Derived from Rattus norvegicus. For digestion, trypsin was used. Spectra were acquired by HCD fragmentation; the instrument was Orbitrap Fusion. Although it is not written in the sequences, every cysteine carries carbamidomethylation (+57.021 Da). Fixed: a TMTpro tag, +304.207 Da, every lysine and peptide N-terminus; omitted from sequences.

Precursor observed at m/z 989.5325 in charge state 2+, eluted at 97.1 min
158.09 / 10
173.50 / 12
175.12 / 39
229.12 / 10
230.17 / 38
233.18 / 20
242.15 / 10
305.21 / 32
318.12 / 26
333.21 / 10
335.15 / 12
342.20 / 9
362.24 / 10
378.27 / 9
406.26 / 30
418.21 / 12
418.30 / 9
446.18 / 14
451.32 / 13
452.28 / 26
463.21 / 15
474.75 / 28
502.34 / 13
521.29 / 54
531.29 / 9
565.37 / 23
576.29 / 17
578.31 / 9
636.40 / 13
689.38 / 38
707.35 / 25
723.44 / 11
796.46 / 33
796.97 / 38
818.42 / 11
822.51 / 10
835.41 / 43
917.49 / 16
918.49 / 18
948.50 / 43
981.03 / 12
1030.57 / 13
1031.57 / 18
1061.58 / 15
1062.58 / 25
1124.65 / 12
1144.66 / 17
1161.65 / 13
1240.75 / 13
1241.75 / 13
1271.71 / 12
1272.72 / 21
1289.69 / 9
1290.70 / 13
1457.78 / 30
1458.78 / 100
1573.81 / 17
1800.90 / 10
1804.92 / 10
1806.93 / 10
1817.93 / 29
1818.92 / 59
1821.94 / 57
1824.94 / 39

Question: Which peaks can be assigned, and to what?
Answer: y1 +R = 175.12, y2 +C = 335.15, y3 +Q = 463.21, y4 +L = 576.29, y5 +I = 689.38, y6 +E = 818.42, y7 +V = 917.49, y8 +I = 1030.57, y10 +QL = 1271.71, y12 +GE = 1457.78, b1 +T = 406.26, b2 +D = 521.29, b3 +G = 578.31, b4 +E = 707.35, b5 +Q = 835.41, b6 +L = 948.50, b7 +I = 1061.58, b9 +VE = 1289.69, y1-NH3 = 158.09, y2-NH3 = 318.12, y3-NH3 = 446.18, a1 = 378.27, int(IVE) = 342.20, whole tag = 305.21, y7 M+1 = 918.49, b9 M+1 = 1290.70

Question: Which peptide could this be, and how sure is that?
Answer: TDGEQLIVEILQCR (confident)

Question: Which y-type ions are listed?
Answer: y1, y2, y3, y4, y5, y6, y7, y8, y10 and y12.

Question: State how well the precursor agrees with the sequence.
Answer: Calculated m/z: 989.5336; error: -1.1 ppm.